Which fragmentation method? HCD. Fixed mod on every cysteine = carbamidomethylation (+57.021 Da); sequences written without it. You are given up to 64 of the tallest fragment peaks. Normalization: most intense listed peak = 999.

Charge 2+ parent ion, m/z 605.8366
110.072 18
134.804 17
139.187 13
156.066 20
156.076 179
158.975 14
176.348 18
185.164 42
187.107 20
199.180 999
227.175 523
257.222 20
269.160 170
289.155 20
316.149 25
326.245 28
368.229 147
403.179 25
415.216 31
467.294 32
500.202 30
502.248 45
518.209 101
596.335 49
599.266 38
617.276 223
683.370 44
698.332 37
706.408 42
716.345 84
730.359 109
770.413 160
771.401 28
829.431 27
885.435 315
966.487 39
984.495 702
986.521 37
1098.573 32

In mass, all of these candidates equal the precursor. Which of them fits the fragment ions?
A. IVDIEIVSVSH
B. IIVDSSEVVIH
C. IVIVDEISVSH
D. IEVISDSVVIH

Candidate B: IIVDSSEVVIH. b and y ions matched to peaks: 2 for A, 10 for B, 3 for C and 4 for D.

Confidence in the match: 0.99
Ions assigned:
110.072  imm. H
156.076  y1
199.180  a2
227.175  b2
269.160  y2
316.149  int(SEV)
326.245  b3
368.229  y3
403.179  int(SSEV)
415.216  int(IVDS)
467.294  y4
596.335  y5
683.370  y6
885.435  y8
966.487  y9-H2O
984.495  y9